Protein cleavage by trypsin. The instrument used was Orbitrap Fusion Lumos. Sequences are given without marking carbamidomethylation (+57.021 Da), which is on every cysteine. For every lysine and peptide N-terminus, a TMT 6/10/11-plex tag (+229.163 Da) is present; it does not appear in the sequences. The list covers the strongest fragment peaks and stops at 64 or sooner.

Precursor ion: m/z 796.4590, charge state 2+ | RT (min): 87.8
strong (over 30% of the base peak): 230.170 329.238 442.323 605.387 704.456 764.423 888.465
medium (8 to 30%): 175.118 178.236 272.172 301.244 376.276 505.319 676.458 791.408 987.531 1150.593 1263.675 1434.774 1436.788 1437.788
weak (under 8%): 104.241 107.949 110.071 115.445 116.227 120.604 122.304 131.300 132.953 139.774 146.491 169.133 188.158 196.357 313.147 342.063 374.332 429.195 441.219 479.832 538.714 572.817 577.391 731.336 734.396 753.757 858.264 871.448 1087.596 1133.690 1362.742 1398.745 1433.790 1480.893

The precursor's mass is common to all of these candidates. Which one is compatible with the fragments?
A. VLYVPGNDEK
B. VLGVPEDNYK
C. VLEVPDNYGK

Chosen: A (VLYVPGNDEK). Matching b and y ions: 13 for A, 5 for B and 5 for C.

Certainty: high
Fragment assignments: intact tag (230.170) | a1 (301.244) | b1 (329.238) | y1 (376.276) | b2 (442.323) | y2 (505.319) | a3 (577.391) | b3 (605.387) | a4 (676.458) | b4 (704.456) | y4 (734.396) | y5 (791.408) | y6 (888.465) | y7 (987.531) | b8 (1087.596) | y8 (1150.593) | y9 (1263.675)